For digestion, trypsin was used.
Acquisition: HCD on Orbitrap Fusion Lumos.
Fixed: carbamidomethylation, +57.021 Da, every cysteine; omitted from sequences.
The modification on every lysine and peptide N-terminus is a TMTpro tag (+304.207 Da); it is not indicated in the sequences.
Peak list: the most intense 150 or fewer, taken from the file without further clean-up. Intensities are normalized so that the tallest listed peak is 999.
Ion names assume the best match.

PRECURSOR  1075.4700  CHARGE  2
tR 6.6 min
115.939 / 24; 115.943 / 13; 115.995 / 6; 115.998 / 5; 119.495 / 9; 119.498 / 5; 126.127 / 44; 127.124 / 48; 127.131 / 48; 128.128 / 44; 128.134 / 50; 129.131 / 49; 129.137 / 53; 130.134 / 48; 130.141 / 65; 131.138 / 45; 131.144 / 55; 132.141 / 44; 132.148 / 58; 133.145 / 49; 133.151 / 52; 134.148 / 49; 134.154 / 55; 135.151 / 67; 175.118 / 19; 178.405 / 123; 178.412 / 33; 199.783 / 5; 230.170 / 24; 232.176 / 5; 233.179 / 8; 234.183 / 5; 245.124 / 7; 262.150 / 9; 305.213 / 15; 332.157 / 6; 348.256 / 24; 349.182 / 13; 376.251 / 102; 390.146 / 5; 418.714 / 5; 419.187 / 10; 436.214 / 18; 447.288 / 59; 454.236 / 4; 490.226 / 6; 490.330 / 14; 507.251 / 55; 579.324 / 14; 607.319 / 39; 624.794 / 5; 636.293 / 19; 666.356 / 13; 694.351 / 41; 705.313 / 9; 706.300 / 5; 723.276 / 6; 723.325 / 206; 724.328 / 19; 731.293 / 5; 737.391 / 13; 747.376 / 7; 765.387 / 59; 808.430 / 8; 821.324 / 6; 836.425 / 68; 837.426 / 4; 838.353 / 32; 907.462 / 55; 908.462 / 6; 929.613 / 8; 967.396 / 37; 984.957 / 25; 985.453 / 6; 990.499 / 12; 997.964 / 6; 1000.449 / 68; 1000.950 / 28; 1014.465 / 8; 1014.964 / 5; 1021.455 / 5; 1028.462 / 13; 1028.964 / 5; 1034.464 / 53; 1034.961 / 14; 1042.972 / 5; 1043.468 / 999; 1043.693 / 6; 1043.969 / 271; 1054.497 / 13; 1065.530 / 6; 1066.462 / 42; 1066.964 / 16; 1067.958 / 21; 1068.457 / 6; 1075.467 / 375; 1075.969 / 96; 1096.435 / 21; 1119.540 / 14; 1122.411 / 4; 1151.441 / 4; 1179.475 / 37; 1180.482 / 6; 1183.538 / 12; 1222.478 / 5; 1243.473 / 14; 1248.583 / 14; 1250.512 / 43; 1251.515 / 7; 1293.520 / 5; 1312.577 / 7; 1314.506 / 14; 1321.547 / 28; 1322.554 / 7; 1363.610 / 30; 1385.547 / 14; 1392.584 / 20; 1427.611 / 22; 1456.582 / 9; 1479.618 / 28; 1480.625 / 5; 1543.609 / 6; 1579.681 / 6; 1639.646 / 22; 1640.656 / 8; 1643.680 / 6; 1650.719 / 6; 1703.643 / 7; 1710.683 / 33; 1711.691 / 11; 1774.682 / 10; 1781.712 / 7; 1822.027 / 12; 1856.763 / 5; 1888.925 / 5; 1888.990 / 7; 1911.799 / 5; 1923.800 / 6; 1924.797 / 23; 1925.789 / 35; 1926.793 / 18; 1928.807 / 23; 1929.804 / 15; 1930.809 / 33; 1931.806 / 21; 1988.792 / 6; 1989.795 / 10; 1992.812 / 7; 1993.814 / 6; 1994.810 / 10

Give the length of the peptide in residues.
It contains 18 residues.

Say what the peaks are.
126.127: reporter ion | 127.124: reporter ion | 127.131: reporter ion | 128.128: reporter ion | 128.134: reporter ion | 129.131: reporter ion | 129.137: reporter ion | 130.134: reporter ion | 130.141: reporter ion | 131.138: reporter ion | 131.144: reporter ion | 132.141: reporter ion | 132.148: reporter ion | 133.145: reporter ion | 133.151: reporter ion | 134.148: reporter ion | 134.154: reporter ion | 135.151: reporter ion | 175.118: y1 | 245.124: y2-NH3 | 262.150: y2 | 305.213: tag ion | 332.157: y3-NH3 | 348.256: a1 | 349.182: y3 | 376.251: b1 | 390.146: internal ACSA | 419.187: y4-NH3 | 436.214: y4 | 447.288: b2 | 490.226: y5-NH3 | 507.251: y5 | 579.324: a3 | 607.319: b3 | 636.293: y6 | 666.356: a4 | 694.351: b4 | 705.313: y7-H2O | 706.300: y7-NH3 | 723.325: y7 | 724.328: y7 13C | 737.391: a5 | 747.376: b5-H2O | 765.387: b5 | 808.430: a6 | 821.324: y8-NH3 | 836.425: b6 | 837.426: b6 13C | 838.353: y8 | 907.462: b7 | 908.462: b7 13C | 967.396: y9 | 990.499: b8-CH4SO | 1043.468: precursor-CH4SO++ | 1043.969: precursor-CH4SO++ 13C | 1054.497: b8 | 1066.462: precursor-H2O++ | 1066.964: precursor-H2O++ 13C | 1075.467: precursor++ | 1075.969: precursor++ 13C | 1096.435: y10 | 1119.540: b9-CH4SO | 1179.475: y11-CH4SO | 1180.482: y11-CH4SO 13C | 1183.538: b9 | 1243.473: y11 | 1248.583: b10-CH4SO | 1250.512: y12-CH4SO | 1251.515: y12-CH4SO 13C | 1312.577: b10 | 1314.506: y12 | 1321.547: y13-CH4SO | 1322.554: y13-CH4SO 13C | 1363.610: b11-CH4SO | 1385.547: y13 | 1392.584: y14-CH4SO | 1427.611: b11 | 1456.582: y14 | 1479.618: y15-CH4SO | 1480.625: y15-CH4SO 13C | 1543.609: y15 | 1579.681: b13-CH4SO | 1639.646: y16-CH4SO | 1640.656: y16-CH4SO 13C | 1643.680: b13 | 1650.719: b14-CH4SO | 1703.643: y16 | 1710.683: y17-CH4SO | 1711.691: y17-CH4SO 13C | 1774.682: y17

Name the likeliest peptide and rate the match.
AACSAAAM[Oxidation]EEDSEASSSR [firm]

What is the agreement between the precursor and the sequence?
The calculated value is m/z 1075.4685, and the resulting error is +1.4 ppm.

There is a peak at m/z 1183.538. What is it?
The peak at m/z 1183.538 is the ion b9, which here means the first 9 residues (AACSAAAME), charge 1+.

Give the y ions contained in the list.
y1, y2, y3, y4, y5, y6, y7, y8, y9, y10, y11, y12, y13, y14, y15, y16 and y17.

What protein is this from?
Ubiquitin-protein ligase E3A (UBE3A, Q05086), residues 196 to 213.